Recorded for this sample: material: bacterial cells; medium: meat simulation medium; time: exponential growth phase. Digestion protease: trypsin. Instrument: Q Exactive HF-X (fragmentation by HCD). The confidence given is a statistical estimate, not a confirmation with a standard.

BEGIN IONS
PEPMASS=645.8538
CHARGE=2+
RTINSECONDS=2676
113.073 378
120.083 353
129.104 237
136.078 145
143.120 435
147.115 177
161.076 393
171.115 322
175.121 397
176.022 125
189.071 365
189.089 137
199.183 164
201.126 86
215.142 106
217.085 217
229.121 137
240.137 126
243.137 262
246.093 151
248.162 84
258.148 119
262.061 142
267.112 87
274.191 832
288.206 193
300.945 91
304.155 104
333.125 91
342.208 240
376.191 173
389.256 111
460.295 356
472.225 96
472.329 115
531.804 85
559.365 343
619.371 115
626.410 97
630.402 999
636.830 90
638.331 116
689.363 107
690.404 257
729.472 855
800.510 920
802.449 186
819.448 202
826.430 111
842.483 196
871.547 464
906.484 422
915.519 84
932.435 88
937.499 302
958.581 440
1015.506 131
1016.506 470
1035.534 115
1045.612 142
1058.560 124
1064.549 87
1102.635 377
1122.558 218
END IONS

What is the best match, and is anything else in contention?
GMGSSAAVAVATIR
Confidence in the match: confident, 99%
Competing matches: none

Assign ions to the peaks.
[(161.076, "a2"), (175.121, "y1"), (189.071, "b2"), (215.142, "internal-TI"), (246.093, "b3"), (288.206, "y2"), (333.125, "b4"), (389.256, "y3"), (460.295, "y4"), (559.365, "y5"), (630.402, "y6"), (729.472, "y7"), (800.510, "y8"), (871.547, "y9"), (958.581, "y10"), (1045.612, "y11"), (1102.635, "y12")]
Further peaks fit a co-eluting peptide: GLSESEAM[Oxidation]AIIR [z=2] - b2 171.115, b3 258.148, y4 472.329, y5 619.371, y6 690.404, y7 819.448, y8 906.484, y9 1035.534, y10 1122.558